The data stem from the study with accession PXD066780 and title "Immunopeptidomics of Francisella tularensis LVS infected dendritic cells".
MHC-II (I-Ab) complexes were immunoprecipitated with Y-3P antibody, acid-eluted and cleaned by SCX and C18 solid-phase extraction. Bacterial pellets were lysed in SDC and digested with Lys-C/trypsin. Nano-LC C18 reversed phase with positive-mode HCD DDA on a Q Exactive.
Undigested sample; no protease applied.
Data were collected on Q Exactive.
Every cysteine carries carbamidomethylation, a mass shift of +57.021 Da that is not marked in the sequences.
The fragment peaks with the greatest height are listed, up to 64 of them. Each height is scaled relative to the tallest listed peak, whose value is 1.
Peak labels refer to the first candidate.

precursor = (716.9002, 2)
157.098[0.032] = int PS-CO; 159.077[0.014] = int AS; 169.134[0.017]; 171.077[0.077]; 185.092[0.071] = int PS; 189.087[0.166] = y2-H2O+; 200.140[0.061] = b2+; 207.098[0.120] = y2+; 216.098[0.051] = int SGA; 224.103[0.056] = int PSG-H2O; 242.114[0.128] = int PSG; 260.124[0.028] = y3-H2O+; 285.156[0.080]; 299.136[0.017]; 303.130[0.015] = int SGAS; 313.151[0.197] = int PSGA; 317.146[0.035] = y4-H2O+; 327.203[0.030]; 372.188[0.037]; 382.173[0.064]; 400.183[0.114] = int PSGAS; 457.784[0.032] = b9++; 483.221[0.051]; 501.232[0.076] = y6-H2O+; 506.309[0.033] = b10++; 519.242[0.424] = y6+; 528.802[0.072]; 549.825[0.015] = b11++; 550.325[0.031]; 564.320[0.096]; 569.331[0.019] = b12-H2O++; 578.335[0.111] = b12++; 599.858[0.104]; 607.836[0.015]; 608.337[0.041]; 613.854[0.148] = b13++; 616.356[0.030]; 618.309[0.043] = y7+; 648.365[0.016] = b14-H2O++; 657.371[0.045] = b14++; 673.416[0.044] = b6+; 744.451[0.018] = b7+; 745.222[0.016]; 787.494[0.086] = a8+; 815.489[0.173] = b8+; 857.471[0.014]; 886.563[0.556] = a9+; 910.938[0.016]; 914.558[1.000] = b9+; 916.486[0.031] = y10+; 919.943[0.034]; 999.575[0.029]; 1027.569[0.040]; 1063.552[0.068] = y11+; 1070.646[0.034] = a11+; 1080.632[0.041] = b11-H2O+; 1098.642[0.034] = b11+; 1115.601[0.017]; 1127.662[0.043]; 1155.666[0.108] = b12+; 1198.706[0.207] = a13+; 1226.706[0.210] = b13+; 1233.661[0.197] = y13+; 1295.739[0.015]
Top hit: AKGLFRAAVPSGAST - 0.99
Elemental formula: C63H105N19O19
Monoisotopic mass: 1431.7834 Da
Mass error: +1.7 ppm
Explained intensity: 83%
Backbone bonds with an ion: 12 of 14
Measured neutral mass: 1431.786 Da